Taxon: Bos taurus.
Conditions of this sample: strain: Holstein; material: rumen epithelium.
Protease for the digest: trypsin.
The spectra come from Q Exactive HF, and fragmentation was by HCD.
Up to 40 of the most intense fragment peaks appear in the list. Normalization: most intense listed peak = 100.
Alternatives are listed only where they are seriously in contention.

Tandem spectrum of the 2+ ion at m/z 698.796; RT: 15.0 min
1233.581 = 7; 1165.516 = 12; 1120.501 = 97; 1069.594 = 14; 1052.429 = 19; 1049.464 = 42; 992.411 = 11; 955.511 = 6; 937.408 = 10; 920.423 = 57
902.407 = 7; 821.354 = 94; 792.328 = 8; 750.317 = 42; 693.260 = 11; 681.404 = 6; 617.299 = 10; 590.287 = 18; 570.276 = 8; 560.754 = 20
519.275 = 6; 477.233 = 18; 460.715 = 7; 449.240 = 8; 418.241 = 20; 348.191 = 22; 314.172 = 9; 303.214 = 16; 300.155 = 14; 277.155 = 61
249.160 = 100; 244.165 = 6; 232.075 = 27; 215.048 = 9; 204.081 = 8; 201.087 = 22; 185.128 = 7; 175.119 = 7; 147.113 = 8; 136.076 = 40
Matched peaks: 232.075 (b2), 1052.429 (y10), 1165.516 (y11), 937.408 (y9), 147.113 (y1), 204.081 (a2), 519.275 (y5)
Top hit: AC(cam)IDSSEDGDLSK
Match confidence: probable, 90%
Elemental formula: C54H89N15O26S; Cleavages seen: 5 of 12; Protein match: Tripeptidyl-peptidase 2 (TPP2, A5PK39); Position in protein: 208-220; Organism: Bos taurus; Measured neutral mass: 1395.577 Da; Order taken from the database: A1-C2, S5-D8, G9-S12